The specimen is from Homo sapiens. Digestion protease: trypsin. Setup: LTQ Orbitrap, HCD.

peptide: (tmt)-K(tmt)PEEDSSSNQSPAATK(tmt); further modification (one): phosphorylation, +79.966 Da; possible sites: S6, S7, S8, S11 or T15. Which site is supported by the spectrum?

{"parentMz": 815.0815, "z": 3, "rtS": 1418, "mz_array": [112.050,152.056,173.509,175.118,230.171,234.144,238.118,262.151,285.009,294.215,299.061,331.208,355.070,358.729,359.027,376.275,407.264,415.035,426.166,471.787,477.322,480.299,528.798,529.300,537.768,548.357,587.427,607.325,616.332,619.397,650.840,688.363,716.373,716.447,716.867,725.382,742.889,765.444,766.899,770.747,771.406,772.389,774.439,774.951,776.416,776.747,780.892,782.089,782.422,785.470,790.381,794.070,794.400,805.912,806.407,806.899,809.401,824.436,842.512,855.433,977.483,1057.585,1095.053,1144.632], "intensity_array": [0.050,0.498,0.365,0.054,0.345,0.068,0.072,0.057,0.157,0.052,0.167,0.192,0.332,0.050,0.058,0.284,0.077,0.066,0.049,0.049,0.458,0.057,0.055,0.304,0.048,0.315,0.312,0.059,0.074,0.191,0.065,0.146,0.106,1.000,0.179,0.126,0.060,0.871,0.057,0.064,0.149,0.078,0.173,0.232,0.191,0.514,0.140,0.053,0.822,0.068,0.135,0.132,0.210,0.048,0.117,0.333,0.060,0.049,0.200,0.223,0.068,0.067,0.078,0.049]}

Take b9 2+ at 716.867 and b10 2+ at 780.892: this evidence fits S11 and not S8. The fragment evidence, b7 2+ at 616.332, b9 2+ at 716.867 and b10 2+ at 780.892, agrees with S11 but not with S7. Supporting ion data: y2 at 477.322, y3 at 548.357 and y5 at 716.447. Fit: S11, not T15. Modified at S11: (tmt)-K(tmt)PEEDSSSNQS(ph)PAATK(tmt).

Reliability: 0.98
Fragment annotation: 376.275 (y1), 477.322 (y2), 548.357 (y3), 619.397 (y4), 716.447 (y5), 358.729 (y5 2+), 587.427 (b1), 294.215 (b1 2+), 407.264 (b3 2+), 471.787 (b4 2+), 1057.585 (b5), 529.300 (b5 2+), 1144.632 (b6), 616.332 (b7 2+), 716.867 (b9 2+), 780.892 (b10 2+), 785.470 (y6-H3PO4), 607.325 (b7-H2O 2+), 650.840 (b8-H2O 2+), 772.389 (b10-NH3 2+), 782.422 (prec-H3PO4 3+), 809.401 (prec-NH3 3+), 230.171 (cleaved tag)